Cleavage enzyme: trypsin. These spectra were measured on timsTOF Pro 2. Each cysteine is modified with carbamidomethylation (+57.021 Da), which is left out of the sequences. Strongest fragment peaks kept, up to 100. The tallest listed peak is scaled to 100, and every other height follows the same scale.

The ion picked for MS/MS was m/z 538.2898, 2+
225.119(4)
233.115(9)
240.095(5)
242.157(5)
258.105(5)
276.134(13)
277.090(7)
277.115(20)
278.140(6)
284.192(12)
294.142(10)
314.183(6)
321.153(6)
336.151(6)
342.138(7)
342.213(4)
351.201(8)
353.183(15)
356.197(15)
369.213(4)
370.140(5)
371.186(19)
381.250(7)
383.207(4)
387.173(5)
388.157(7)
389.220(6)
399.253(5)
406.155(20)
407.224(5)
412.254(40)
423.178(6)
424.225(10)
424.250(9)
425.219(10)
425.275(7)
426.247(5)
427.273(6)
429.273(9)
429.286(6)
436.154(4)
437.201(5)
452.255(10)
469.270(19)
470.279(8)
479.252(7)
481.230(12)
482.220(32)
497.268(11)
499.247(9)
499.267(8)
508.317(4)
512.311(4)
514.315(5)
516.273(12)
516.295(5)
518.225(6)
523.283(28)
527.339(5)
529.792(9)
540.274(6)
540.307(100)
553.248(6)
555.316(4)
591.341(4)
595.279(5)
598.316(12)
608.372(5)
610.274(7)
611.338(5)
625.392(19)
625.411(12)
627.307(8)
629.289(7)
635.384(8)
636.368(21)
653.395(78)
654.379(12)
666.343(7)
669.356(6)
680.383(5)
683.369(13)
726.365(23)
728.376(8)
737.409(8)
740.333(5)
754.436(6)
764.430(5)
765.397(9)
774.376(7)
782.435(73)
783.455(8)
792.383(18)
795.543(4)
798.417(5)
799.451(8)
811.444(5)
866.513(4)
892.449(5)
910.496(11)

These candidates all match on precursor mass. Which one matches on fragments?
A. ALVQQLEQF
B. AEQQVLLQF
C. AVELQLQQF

Best fit: A

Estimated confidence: near certain
Annotation: 240.10 -> internal EQ-H2O, 258.11 -> internal EQ, 276.13 -> y2-H2O, 277.12 -> y2-NH3, 284.19 -> b3, 294.14 -> y2, 406.16 -> y3-NH3, 412.25 -> b4, 423.18 -> y3, 469.27 -> internal LVQQ, 499.25 -> internal QQLE, 523.28 -> b5-NH3, 540.31 -> b5, 635.38 -> b6-H2O, 636.37 -> b6-NH3, 653.40 -> b6, 754.44 -> a7, 764.43 -> b7-H2O, 765.40 -> b7-NH3, 774.38 -> y6-H2O, 782.44 -> b7, 792.38 -> y6, 910.50 -> b8